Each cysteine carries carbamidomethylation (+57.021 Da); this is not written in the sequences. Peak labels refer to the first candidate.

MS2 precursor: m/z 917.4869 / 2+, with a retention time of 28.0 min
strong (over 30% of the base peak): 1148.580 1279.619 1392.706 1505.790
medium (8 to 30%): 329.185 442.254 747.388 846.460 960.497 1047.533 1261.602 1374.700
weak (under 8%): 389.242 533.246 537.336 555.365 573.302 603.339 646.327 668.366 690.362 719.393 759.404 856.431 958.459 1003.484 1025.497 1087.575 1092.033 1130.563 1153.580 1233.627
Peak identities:
389.24 → y3
603.34 → y5
690.36 → y6
747.39 → y7
846.46 → y8
960.50 → y9
1047.53 → y10
1148.58 → y11
1279.62 → y12
1392.71 → y13
1505.79 → y14
329.19 → b3
1087.58 → b10
1130.56 → y11-H2O
1261.60 → y12-H2O
1374.70 → y13-H2O
537.34 → b5-H2O
Sequences that fit:
1. NTLLIMTSNVGSS[Formyl]VIEK: moderate, 80%
2. NTLLIMTSNVGS[Formyl]SVIEK: very low, 10%
Measured neutral mass: 1832.959 Da

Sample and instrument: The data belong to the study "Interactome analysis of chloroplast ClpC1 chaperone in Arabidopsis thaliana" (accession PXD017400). Organism(s): Arabidopsis thaliana. In vivo substrate trapping of the chloroplast chaperone CLPC1 in Arabidopsis thaliana. Rosette leaf extracts from plants expressing STREPII-tagged CLPC1 wild type or a Walker B trap mutant were affinity purified and analysed by gel-slice LC-MS/MS to find enriched interactors. Recorded for this sample: material: rosette leaf, StrepTactin affinity eluate. The protein sample was treated with trypsin for digestion. The mass spectrometer was Q Exactive.